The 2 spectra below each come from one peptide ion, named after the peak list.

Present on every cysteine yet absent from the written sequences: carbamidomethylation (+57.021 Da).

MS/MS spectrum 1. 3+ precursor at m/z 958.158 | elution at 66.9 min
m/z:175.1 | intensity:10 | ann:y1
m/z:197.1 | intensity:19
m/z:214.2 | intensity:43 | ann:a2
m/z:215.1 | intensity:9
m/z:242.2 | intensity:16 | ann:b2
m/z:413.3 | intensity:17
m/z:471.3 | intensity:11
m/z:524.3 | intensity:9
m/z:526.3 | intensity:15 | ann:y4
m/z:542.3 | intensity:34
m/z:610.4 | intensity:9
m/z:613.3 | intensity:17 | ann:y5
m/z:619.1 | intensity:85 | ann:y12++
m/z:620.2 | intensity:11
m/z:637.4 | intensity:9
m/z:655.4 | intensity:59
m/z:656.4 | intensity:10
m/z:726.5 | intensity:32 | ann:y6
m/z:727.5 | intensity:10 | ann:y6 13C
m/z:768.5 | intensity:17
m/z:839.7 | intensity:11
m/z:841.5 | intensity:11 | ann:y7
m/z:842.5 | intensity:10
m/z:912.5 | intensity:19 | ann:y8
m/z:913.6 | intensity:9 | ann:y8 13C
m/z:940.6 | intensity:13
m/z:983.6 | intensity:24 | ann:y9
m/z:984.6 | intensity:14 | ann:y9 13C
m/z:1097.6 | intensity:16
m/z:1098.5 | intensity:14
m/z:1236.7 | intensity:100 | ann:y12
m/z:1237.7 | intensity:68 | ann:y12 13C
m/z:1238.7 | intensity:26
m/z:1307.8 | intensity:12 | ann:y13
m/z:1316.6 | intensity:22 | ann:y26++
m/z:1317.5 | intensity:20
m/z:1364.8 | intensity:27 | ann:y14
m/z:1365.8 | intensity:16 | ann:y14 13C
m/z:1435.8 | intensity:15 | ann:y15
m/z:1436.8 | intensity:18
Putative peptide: QLPYGSTLSLYDVAGAPGVAADLSHVDR [90%]
Elemental formula: C127H198N34O42
Intensity explained: 62%
From protein: malate dehydrogenase (Tb10.61.0980, Q387X2)
Protein's organism: Trypanosoma brucei
Residues the ladder does not order: Q1-L2, P3-V13, P17-V19, H25-D27

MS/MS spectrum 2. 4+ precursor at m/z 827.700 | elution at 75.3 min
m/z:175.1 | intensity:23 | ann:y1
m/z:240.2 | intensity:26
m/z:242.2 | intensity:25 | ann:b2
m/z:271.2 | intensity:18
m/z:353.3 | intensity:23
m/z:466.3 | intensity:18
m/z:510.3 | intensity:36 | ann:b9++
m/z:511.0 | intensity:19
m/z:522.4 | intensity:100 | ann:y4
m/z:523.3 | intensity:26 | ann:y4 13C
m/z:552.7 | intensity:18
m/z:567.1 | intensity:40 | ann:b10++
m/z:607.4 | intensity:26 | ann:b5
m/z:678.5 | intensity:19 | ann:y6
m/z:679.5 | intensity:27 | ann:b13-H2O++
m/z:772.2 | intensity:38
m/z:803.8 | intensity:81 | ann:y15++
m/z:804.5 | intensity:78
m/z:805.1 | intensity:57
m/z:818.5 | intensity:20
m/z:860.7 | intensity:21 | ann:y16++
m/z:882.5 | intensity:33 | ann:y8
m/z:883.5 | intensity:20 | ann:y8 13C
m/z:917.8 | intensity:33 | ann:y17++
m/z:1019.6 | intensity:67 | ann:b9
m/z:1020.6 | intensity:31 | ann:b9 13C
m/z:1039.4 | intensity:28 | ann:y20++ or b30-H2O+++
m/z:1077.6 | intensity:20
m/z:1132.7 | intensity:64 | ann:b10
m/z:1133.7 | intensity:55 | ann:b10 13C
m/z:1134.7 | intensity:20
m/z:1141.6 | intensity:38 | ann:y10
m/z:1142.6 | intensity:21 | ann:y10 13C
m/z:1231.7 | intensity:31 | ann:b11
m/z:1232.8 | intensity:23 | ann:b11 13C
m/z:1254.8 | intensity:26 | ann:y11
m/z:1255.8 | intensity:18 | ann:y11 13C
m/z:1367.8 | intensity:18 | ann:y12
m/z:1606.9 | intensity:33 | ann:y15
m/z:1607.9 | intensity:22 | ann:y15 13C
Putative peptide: IQVEHPVSELVSGVNLPAALLCVGM[Oxidation]GVPLHR [99%]
Elemental formula: C146H243N41O42S2
Intensity explained: 74%
From protein: Acetyl-CoA carboxylase, putative (Tb08.10K10.720, Q57YR7)
Protein's organism: Trypanosoma brucei
Residues the ladder does not order: I1-Q2, V3-H5, P6-E9, S12-V14, P17-A19, C22-V23, G24-M25, G26-V27, P28-H30

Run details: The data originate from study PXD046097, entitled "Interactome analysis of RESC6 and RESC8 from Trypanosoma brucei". Source species: Trypanosoma brucei. The study asks how the organizer protein RESC14 shapes protein interactions within the RNA editing substrate binding complex in Trypanosoma brucei mitochondria. RESC6 and RESC8 were TurboID-tagged in a RESC14 RNAi background, biotinylated mitochondrial proteins were pulled down with streptavidin, and the parental 29-13 cells served as the negative control. Recorded for this sample: strain: procyclic form 29-13; material: mitochondrial extract; extract: streptavidin pulldown of biotinylated proteins; genotype: parental (no TurboID). The digesting enzyme was trypsin. Tandem mass spectra were obtained on Orbitrap Fusion Lumos by means of HCD fragmentation. Fragment m/z values are accurate only to about 0.5.